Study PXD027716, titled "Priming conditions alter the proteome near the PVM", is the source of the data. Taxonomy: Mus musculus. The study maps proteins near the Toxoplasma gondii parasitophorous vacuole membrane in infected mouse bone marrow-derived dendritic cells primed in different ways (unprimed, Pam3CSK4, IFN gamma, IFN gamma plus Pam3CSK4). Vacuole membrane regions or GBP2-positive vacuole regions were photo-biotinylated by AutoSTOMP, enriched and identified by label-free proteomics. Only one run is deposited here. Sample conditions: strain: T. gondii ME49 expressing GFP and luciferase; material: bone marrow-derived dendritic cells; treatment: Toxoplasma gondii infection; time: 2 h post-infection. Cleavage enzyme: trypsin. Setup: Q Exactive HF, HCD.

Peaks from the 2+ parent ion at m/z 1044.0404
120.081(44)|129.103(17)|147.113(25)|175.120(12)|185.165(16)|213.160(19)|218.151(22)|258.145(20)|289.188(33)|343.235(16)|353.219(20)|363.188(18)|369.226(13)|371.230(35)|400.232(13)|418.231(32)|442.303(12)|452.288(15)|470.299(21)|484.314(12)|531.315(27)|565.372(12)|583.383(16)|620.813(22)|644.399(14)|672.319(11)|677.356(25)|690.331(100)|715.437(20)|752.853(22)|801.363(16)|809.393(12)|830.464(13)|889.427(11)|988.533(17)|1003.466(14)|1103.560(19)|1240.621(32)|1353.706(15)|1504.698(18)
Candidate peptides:
#1 VGTLVLC(+47.98)LHDSADALLEAAK, probability 90%
Precursor error: +2.2 ppm
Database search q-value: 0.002
Source protein: Ceramide synthase 6 (Cers6, Q8C172)
Residues: 230-249
Species: Mus musculus
Measured neutral mass: 2086.066 Da
Peak assignments:
120.081(44) "?"|129.103(17) "a2"|147.113(25) "y1"|175.120(12) "?"|185.165(16) "LV-CO internal"|213.160(19) "LV internal"|218.151(22) "y2"|258.145(20) "b3"|289.188(33) "y3"|343.235(16) "a4"|353.219(20) "b4-H2O"|363.188(18) "?"|369.226(13) "?"|371.230(35) "b4"|400.232(13) "?"|418.231(32) "y4"|442.303(12) "a5"|452.288(15) "b5-H2O"|470.299(21) "b5"|484.314(12) "?"|531.315(27) "y5"|565.372(12) "b6-H2O"|583.383(16) "b6"|620.813(22) "y12++"|644.399(14) "y6"|672.319(11) "?"|677.356(25) "y13++"|690.331(100) "?"|715.437(20) "y7"|752.853(22) "y14++"|801.363(16) "?"|809.393(12) "y15++"|830.464(13) "y8"|889.427(11) "?"|988.533(17) "y10"|1003.466(14) "?"|1103.560(19) "y11"|1240.621(32) "y12"|1353.706(15) "y13"|1504.698(18) "y14"